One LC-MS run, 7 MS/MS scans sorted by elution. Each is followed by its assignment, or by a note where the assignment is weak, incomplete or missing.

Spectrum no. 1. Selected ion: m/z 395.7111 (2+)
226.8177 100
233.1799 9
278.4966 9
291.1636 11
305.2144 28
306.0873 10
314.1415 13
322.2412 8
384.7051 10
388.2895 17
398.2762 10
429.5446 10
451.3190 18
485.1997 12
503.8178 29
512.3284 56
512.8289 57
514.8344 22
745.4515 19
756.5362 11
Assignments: none made
ID: unassigned
Neutral mass: 789.408 Da

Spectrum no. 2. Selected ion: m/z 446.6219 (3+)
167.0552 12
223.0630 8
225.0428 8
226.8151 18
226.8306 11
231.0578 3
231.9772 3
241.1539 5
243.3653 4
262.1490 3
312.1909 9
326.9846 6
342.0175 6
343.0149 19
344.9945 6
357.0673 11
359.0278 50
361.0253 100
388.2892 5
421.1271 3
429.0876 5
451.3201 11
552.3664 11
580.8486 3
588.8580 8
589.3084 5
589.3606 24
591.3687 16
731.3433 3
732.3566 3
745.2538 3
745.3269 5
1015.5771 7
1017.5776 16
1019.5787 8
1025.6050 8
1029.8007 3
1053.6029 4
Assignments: none made
ID: none found
Neutral mass: 1336.844 Da

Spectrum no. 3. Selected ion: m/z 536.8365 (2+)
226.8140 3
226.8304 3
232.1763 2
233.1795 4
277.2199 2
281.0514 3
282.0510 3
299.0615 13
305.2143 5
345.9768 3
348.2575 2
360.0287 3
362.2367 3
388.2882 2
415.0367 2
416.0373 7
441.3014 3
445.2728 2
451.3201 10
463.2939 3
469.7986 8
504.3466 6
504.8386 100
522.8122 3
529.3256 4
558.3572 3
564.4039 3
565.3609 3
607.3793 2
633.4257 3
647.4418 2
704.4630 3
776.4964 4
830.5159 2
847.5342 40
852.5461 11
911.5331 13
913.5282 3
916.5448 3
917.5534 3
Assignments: none made
ID: none found
Neutral mass: 1071.658 Da

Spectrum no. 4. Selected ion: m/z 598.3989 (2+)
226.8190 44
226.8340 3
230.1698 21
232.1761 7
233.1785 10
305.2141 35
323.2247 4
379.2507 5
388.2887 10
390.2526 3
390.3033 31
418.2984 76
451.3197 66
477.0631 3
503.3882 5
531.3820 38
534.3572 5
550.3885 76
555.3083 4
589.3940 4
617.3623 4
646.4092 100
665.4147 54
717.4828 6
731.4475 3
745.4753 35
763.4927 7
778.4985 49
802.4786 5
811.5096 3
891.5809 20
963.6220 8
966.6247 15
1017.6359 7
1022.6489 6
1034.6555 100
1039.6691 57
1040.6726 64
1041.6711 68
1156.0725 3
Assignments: none made
ID: unassigned
Neutral mass: 1194.783 Da

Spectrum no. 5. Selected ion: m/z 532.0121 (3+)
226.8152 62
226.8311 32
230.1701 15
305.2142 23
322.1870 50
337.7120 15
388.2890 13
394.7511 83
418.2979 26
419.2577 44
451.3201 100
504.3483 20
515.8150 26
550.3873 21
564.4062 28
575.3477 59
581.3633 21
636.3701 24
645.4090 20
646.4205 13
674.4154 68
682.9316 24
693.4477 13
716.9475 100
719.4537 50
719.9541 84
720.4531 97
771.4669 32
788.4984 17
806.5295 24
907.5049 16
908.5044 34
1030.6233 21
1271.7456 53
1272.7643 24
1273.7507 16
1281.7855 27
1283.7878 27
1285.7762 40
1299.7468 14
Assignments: 451.3201 (y1 +K[+304.2071]), 564.4062 (y2 +L), 693.4477 (y3 +E), 806.5295 (y4 +L), 418.2979 (b1 +[+304.2071]-L), 788.4984 (b4 +RVD), 394.7511 (b4++), 1030.6233 (b6 +LE), 515.8150 (b6++), 771.4669 (b4-NH3), 305.2142 (cleaved tag)
ID: [+304.2071]-LRVDLELK[+304.2071] - moderate, 80%
Neutral mass: 1593.014 Da

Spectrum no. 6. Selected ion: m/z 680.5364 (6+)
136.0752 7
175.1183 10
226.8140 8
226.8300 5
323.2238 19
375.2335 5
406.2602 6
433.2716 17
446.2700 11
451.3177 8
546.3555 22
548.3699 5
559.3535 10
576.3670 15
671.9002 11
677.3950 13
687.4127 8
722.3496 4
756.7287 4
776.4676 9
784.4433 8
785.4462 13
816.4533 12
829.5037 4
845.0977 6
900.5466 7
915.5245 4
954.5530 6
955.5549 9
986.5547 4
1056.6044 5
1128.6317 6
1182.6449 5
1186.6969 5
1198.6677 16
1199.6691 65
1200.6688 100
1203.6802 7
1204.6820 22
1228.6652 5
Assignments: none made
ID: unassigned
Neutral mass: 4077.175 Da

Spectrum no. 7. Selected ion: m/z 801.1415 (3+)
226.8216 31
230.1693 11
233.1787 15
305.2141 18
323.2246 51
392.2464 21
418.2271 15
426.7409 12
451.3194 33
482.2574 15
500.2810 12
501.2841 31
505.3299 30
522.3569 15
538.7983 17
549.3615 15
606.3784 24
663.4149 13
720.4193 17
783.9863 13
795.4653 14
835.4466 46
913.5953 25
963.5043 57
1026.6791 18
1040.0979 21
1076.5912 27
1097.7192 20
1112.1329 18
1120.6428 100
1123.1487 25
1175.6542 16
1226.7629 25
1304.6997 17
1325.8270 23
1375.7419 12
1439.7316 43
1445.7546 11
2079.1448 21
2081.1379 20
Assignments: none made
ID: unknown
Neutral mass: 2400.403 Da

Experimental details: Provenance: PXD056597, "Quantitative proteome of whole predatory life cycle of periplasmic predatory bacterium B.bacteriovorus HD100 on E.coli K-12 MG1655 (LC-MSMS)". The biological source of the sample is Bdellovibrio bacteriovorus HD100. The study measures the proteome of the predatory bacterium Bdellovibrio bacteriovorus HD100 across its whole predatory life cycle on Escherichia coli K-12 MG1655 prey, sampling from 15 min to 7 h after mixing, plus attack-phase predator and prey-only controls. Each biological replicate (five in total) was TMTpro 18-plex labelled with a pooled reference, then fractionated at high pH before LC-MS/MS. Experimental condition: strain: HD100 and K-12 MG1655; material: cell pellet; genotype: wild type; medium: Ca/HEPES buffer. The protein sample was treated with trypsin for digestion. Instrument: Orbitrap Fusion Lumos.